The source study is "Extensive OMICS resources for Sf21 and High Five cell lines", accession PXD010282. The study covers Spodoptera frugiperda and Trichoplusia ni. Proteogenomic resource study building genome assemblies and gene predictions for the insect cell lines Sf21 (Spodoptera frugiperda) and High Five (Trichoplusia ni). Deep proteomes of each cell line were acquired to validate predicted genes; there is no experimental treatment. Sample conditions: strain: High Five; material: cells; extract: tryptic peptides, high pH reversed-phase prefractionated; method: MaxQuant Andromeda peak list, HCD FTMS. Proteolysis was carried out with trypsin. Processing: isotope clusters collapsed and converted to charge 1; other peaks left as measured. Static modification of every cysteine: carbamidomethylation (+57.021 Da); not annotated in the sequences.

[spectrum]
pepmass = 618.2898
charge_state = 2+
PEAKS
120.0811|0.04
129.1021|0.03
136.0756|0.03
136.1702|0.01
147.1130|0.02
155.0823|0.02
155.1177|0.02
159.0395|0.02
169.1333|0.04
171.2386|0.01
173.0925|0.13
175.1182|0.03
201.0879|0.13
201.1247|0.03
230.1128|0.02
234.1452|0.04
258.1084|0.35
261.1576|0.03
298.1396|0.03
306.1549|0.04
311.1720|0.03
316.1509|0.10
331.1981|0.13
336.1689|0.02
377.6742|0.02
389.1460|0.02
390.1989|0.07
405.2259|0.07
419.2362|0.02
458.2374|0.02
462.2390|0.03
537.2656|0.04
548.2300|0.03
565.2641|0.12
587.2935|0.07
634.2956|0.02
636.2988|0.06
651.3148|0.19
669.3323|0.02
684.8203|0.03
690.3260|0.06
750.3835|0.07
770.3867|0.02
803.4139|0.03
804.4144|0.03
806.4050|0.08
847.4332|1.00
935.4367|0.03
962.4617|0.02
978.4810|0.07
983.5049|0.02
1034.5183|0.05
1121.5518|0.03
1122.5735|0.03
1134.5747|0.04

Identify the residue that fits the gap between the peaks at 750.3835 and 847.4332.
Spacing 97.0497 -> proline (P), residue mass 97.0528.

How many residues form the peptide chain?
11 residues in total.

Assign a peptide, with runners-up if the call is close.
(carb)-DVMPVNFEGGK
Conf.: 0.85

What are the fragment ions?
120.08 is immonium F, 129.10 is y1-H2O, 147.11 is y1, 159.04 is b1, 230.11 is a2, 258.11 is b2, 261.16 is y3, 311.17 is internal PVN, 389.15 is b3, 390.20 is y4, 458.24 is internal PVNF, 537.27 is y5, 634.30 is y6-NH3, 651.31 is y6, 750.38 is y7, 847.43 is y8, 978.48 is y9

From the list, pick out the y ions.
y1, y3, y4, y5, y6, y7, y8 and y9.

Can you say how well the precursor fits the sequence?
Error -0.1 ppm vs. calculated m/z 618.2899.